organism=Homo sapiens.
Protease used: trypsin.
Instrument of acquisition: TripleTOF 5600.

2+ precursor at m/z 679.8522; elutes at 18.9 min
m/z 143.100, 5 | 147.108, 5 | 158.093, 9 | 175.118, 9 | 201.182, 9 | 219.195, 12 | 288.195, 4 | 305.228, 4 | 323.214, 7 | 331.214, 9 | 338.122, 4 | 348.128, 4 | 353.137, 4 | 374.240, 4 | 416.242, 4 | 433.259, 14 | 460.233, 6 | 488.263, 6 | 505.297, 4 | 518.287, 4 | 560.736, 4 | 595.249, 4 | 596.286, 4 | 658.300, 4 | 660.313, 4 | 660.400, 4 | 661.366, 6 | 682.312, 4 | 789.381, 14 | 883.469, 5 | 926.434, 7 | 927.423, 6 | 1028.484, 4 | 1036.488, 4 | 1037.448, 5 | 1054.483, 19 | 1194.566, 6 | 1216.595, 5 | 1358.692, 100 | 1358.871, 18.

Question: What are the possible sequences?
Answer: (itraq8)-QHEAEEGVR (prob. 98%)

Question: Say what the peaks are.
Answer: y1 +R at 175.118 | y3 +GV at 331.214 | y7 at 789.381 | y8 +H at 926.434 | b6 at 1028.484 | y1-NH3 at 158.093 | parent at 1358.692

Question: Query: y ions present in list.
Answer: y1, y3, y7 and y8.

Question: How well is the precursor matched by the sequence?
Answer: Theoretical m/z = 679.8519, thus error = +0.4 ppm.

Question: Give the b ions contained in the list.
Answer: b6.

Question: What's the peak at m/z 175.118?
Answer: That's y1 at m/z 175.118, in other words the last residue (R), charge 1+.